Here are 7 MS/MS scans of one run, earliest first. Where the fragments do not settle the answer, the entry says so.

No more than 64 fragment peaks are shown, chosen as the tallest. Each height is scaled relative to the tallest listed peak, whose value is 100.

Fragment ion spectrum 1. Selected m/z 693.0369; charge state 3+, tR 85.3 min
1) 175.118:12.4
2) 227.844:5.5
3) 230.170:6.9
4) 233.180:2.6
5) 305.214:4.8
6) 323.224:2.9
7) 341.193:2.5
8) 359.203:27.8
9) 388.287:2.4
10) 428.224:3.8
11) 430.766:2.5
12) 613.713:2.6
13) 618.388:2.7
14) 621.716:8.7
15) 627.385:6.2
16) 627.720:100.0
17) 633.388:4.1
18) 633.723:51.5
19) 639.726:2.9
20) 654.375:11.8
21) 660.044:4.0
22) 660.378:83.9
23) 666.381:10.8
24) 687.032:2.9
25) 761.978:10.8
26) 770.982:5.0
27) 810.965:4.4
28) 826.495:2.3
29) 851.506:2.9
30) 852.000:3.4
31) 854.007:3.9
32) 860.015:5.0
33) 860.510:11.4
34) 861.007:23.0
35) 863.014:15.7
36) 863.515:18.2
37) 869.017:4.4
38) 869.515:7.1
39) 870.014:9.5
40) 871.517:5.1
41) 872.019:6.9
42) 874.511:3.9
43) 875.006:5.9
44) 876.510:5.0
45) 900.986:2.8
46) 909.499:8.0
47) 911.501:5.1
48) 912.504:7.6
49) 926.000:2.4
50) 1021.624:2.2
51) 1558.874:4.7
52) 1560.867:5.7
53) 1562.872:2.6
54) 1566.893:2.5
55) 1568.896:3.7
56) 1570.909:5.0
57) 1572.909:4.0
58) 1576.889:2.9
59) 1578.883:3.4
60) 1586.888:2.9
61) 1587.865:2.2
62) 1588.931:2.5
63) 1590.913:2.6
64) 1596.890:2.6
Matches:
1. (+304.21)-SK(+304.21)QS(+79.97)K(+304.21)S(+79.97)PSR: 0.65
2. (+304.21)-S(+79.97)K(+304.21)QSK(+304.21)S(+79.97)PSR: 0.35
Neutral mass: 2076.089 Da
Fragment ions (top candidate): 175.118 -> y1 | 305.214 -> cleaved tag | 341.193 -> y3-H2O | 359.203 -> y3 | 428.224 -> y4-H3PO4 | 430.766 -> y5-H3PO4^2+ | 660.378 -> precursor-H3PO4^3+ | 687.032 -> precursor-H2O^3+ | 810.965 -> b6-H3PO4^2+ | 860.510 -> y5-H3PO4 | 1021.624 -> b4-H3PO4 | 1587.865 -> y8-H3PO4

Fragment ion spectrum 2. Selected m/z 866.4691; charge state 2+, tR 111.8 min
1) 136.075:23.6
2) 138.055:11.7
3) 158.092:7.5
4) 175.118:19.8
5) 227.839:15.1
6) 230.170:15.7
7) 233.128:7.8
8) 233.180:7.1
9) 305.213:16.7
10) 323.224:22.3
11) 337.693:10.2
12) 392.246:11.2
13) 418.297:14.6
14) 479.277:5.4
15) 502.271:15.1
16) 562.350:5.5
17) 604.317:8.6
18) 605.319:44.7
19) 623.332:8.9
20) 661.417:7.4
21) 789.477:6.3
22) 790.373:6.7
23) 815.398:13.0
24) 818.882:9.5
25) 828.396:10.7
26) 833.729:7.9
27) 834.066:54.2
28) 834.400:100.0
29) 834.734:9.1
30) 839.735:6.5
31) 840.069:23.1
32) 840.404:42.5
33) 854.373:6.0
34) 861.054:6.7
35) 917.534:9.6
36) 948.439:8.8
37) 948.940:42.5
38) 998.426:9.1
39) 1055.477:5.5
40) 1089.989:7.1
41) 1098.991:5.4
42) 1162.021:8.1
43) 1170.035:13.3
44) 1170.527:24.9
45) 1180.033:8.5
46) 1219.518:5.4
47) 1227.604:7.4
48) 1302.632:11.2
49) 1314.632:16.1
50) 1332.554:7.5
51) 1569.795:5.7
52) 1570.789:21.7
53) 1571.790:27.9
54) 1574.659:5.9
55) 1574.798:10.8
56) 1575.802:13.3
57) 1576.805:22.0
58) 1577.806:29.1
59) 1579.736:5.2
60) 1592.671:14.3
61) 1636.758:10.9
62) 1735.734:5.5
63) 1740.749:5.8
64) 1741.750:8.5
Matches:
1. (+304.21)-LSGVQQPSEGVGGGR: 0.90
Intensity explained: 14% | Bonds covered: 8 of 14 | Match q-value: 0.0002 | Neutral mass: 1730.924 Da
Fragment ions: 158.092 -> y1-NH3 | 175.118 -> y1 | 305.213 -> cleaved tag | 418.297 -> b1 | 502.271 -> y6 | 562.350 -> b3 | 661.417 -> b4 | 789.477 -> b5 | 815.398 -> y9 | 917.534 -> b6 | 1227.604 -> y13 | 1314.632 -> y14

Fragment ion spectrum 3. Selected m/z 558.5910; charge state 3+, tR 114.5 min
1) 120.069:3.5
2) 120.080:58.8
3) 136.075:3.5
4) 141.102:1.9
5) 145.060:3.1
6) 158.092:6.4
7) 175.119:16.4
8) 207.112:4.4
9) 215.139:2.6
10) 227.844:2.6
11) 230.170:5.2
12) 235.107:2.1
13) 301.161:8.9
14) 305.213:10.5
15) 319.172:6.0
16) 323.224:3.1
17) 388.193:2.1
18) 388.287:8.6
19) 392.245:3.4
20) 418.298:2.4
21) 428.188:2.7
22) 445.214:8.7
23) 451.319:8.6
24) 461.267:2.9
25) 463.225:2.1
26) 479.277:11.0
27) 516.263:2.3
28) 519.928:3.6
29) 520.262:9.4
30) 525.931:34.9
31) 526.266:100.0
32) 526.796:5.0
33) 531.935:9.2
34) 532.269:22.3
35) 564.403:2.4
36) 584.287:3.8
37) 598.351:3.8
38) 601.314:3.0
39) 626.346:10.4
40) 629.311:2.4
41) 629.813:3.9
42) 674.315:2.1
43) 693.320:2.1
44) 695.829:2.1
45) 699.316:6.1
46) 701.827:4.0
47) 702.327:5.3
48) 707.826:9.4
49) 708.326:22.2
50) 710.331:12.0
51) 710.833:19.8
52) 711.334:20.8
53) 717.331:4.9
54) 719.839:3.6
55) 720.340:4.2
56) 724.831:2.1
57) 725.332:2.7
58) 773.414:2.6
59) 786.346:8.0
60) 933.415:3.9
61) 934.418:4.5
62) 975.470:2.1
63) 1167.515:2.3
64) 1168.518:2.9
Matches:
1. (+304.21)-SSFFSDRGS(+79.97)GSR: 0.95
Intensity explained: 35% | Bonds covered: 7 of 11 | Neutral mass: 1672.751 Da
Fragment ions: 120.080 -> Imm-F | 158.092 -> y1-NH3 | 175.119 -> y1 | 301.161 -> y3-H2O | 305.213 -> cleaved tag | 319.172 -> y3 | 388.193 -> y4-H3PO4 | 392.245 -> b1 | 445.214 -> y5-H3PO4 | 461.267 -> b2-H2O | 479.277 -> b2 | 525.931 -> precursor-H3PO4^3+ | 598.351 -> a3 | 601.314 -> y6-H3PO4 | 626.346 -> b3 | 629.311 -> b9-H3PO4^2+ | 773.414 -> b4 | 975.470 -> b6

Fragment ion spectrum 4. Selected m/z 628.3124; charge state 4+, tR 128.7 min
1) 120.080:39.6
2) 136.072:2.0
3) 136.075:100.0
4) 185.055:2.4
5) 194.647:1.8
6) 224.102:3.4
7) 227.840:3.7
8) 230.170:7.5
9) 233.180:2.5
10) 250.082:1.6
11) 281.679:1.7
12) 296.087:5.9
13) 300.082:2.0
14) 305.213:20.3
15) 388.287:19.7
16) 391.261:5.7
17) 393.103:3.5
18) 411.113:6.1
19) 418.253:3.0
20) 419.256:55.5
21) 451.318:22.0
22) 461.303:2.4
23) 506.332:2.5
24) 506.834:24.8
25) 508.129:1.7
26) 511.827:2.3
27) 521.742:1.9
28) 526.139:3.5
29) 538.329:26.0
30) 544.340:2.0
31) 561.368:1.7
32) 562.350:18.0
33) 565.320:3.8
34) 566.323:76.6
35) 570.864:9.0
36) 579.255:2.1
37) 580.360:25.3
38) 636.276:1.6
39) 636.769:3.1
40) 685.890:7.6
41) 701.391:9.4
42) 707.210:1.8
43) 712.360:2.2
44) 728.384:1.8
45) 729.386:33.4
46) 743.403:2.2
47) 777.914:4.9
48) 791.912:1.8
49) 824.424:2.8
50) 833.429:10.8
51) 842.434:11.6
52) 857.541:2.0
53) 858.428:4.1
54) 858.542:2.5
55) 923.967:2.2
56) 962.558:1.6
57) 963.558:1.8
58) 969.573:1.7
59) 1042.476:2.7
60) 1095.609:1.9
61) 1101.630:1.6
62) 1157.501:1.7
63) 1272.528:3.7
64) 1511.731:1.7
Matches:
1. (+304.21)-NFYES(+79.97)DDDQK(+304.21)EK(+304.21): 0.99
Intensity explained: 80% | Bonds covered: 10 of 11 | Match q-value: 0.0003 | Neutral mass: 2509.220 Da
Fragment ions: 120.080 -> Imm-F | 136.075 -> Imm-Y | 281.679 -> y2-H2O^2+ | 305.213 -> cleaved tag | 391.261 -> a1 | 419.256 -> b1 | 451.318 -> y1 | 506.834 -> y3^2+ | 538.329 -> a2 | 561.368 -> int(QK(+304.21)) | 562.350 -> y2-H2O | 566.323 -> b2 | 570.864 -> y4^2+ | 580.360 -> y2 | 685.890 -> y6^2+ | 701.391 -> a3 | 712.360 -> b3-NH3 | 729.386 -> b3 | 743.403 -> y7^2+ | 777.914 -> y8-H3PO4^2+ | 842.434 -> y9-H3PO4^2+ | 858.428 -> b4 | 923.967 -> y10-H3PO4^2+ | 1042.476 -> b6-H3PO4 | 1157.501 -> b7-H3PO4 | 1272.528 -> b8-H3PO4

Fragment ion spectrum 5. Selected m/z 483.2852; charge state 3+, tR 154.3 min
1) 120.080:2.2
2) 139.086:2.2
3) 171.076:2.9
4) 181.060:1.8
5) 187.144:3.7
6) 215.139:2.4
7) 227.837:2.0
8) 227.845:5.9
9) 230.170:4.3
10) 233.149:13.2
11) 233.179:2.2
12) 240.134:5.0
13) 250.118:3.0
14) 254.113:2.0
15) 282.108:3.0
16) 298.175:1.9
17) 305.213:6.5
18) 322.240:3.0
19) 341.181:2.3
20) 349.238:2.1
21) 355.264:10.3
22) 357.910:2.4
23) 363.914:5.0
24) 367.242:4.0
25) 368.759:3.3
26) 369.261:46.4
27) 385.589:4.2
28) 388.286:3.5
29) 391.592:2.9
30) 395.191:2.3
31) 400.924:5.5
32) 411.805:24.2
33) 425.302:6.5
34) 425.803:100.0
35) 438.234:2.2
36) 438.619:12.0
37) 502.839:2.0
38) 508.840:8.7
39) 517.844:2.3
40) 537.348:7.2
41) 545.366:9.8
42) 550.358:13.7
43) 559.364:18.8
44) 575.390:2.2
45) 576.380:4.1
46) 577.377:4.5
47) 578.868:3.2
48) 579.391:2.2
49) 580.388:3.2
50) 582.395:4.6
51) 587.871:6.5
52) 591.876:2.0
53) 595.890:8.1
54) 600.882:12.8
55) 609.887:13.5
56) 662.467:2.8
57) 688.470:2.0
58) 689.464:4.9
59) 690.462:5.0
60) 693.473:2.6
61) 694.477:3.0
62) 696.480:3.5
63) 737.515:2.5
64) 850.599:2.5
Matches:
1. (+304.21)-K(+304.21)LPS(+79.97)TTL: 0.80
2. (+304.21)-K(+304.21)LPST(+79.97)TL: 0.15
Neutral mass: 1446.834 Da
Fragment ions (top candidate): 215.139 -> y2-H2O | 233.149 -> y2 | 305.213 -> cleaved tag | 369.261 -> b1^2+ | 425.803 -> b2^2+ | 508.840 -> b4-H3PO4^2+ | 559.364 -> b5-H3PO4^2+ | 609.887 -> b6-H3PO4^2+ | 737.515 -> b1 | 850.599 -> b2

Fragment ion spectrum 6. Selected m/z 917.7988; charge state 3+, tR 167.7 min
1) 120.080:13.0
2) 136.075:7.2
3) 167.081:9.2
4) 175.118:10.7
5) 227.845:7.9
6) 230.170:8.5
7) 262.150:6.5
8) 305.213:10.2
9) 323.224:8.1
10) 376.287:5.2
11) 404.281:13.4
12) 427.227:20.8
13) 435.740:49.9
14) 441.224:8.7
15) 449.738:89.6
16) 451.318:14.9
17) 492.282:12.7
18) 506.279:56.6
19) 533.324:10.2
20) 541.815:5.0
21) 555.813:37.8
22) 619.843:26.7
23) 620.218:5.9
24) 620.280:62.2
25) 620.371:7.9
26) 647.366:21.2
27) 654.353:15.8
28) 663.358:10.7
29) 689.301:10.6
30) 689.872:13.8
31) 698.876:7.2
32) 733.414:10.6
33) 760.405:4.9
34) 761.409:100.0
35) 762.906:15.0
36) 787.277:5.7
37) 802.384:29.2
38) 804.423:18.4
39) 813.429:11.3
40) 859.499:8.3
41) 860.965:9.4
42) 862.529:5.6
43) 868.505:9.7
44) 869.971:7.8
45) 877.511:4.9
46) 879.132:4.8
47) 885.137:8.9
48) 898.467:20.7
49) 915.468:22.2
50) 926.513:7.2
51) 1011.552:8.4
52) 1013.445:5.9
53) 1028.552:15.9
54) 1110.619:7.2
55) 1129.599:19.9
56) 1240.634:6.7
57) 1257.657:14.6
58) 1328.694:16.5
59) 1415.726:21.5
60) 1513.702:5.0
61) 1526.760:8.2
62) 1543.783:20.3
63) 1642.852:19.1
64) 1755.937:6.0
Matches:
1. (+304.21)-VENNHLVQSAQTLLLS(+79.97)PC(+57.02)TSR: 0.99
Intensity explained: 79% | Bonds covered: 18 of 20 | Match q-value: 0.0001 | Neutral mass: 2750.375 Da
Fragment ions: 175.118 -> y1 | 262.150 -> y2 | 305.213 -> cleaved tag | 376.287 -> a1 | 404.281 -> b1 | 441.224 -> b5-NH3^2+ | 449.738 -> b5^2+ | 506.279 -> b6^2+ | 533.324 -> b2 | 555.813 -> b7^2+ | 619.843 -> b8^2+ | 620.280 -> y5 | 647.366 -> b3 | 654.353 -> b9-H2O^2+ | 663.358 -> b9^2+ | 689.301 -> y6-H3PO4 | 689.872 -> b10-H2O^2+ | 698.876 -> b10^2+ | 733.414 -> a4 | 761.409 -> b4 | 762.906 -> b11^2+ | 787.277 -> y6 | 802.384 -> y7-H3PO4 | 804.423 -> b12-H2O^2+ | 813.429 -> b12^2+ | 860.965 -> b13-H2O^2+ | 869.971 -> b13^2+ | 885.137 -> precursor-H3PO4^3+ | 898.467 -> b5 | 915.468 -> y8-H3PO4 | 926.513 -> b14^2+ | 1011.552 -> b6 | 1013.445 -> y8 | 1028.552 -> y9-H3PO4 | 1110.619 -> b7 | 1129.599 -> y10-H3PO4 | 1257.657 -> y11-H3PO4 | 1328.694 -> y12-H3PO4 | 1415.726 -> y13-H3PO4 | 1513.702 -> y13 | 1543.783 -> y14-H3PO4 | 1642.852 -> y15-H3PO4 | 1755.937 -> y16-H3PO4

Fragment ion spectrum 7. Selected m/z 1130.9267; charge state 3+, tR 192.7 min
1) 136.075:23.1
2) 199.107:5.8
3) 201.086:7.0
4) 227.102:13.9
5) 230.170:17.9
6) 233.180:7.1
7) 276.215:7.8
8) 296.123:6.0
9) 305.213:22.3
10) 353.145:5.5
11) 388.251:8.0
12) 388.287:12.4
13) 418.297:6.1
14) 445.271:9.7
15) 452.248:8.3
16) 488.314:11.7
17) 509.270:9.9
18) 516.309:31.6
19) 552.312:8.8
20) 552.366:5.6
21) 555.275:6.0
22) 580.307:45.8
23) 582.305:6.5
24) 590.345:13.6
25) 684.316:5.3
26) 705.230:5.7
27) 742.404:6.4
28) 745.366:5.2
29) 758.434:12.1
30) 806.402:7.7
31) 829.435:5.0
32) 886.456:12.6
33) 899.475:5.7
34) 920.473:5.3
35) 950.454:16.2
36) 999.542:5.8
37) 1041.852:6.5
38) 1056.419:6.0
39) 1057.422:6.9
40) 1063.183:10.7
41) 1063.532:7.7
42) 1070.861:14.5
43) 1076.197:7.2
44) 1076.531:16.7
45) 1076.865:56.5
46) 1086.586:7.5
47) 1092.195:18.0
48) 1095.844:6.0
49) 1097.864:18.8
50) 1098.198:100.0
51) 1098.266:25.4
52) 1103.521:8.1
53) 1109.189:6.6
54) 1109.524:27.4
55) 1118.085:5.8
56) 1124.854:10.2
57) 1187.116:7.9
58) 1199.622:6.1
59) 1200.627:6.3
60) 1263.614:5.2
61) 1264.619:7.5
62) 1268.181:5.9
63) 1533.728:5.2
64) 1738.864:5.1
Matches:
1. (+304.21)-LGDVS(+79.97)PTQIDVSQFGSFK(+304.21)EDTK(+304.21): 0.60
Neutral mass: 3389.758 Da
Fragment ions: 305.213 -> cleaved tag | 418.297 -> b1 | 552.366 -> y2 | 590.345 -> b3 | 758.434 -> b5-H3PO4 | 1098.266 -> precursor-H3PO4^3+ | 1268.181 -> y17^2+

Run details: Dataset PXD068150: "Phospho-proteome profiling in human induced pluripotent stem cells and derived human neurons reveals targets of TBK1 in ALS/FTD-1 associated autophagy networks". Origin (species): Homo sapiens. Conditions of this sample: method: TMTpro 18-plex, Orbitrap HCD MS2. Proteolytic enzyme: trypsin. The fragments were produced by HCD.